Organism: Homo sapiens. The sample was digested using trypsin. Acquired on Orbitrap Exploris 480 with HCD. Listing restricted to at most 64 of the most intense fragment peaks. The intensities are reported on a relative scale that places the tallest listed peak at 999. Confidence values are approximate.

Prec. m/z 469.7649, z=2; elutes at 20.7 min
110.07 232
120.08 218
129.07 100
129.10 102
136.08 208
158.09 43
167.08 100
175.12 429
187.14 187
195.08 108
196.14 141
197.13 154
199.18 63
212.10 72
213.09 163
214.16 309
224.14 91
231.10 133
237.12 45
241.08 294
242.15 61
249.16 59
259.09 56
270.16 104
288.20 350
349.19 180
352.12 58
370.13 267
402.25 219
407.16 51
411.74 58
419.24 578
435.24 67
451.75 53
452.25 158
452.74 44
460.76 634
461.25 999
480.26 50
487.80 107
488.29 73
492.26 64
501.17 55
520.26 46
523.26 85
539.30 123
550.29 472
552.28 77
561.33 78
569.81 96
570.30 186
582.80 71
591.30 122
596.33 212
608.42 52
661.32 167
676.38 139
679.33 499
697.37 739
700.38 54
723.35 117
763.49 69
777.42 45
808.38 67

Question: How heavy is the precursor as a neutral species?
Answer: First m/z − 1.00728, then × 2: 937.515 Da.

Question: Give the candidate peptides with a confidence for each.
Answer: QITGHGGLR
Posterior probability: 99%
Could also be: none found

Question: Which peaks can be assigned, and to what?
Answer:
110.07,imm H
158.09,y1-17
175.12,y1
214.16,a2
224.14,b2-18
242.15,b2
270.16,y5(2+)
288.20,y2
349.19,y7(2+)
402.25,y4
460.76,parent-18(2+)
461.25,parent-17(2+)
520.26,b5-17
539.30,y5
596.33,y6
697.37,y7

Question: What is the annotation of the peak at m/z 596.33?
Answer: The peak at m/z 596.33 comes from y6, that is, the last 6 residues (GHGGLR), charge 1+.

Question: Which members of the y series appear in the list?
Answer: y1, y2, y4, y5, y6 and y7.